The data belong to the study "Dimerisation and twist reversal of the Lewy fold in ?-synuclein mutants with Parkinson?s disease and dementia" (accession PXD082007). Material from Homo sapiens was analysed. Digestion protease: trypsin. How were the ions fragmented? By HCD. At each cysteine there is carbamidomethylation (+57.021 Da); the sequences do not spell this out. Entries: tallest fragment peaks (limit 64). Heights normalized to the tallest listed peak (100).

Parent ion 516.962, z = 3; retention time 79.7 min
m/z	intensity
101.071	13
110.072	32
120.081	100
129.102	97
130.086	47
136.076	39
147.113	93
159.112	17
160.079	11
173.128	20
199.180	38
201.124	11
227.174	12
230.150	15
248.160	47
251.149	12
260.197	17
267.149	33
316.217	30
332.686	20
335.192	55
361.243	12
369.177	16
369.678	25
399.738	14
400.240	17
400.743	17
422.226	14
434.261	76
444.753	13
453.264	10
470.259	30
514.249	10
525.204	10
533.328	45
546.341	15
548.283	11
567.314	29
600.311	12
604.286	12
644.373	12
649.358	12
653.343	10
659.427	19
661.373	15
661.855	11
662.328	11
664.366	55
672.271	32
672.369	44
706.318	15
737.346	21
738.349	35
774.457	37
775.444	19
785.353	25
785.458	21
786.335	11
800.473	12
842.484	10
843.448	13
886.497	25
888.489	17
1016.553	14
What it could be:
  LIRYIDNQVVSTK (firm)
From protein: CUE domain-containing protein 2 (CUEDC2, Q9H467) | Species: Homo sapiens
Ion assignments: immonium Q 101.071; y1-H2O 129.102; y1-NH3 130.086; immonium Y 136.076; y1 147.113; a2 199.180; b2 227.174; y2-H2O 230.150; y2 248.160; y3 335.192; y4 434.261; b7 2+ 444.753; y5 533.328; b4 546.341; internal RYID 548.283; y11-NH3 2+ 653.343; b5 659.427; y11 2+ 661.855; b6 774.457; b7 888.489; b8 1016.553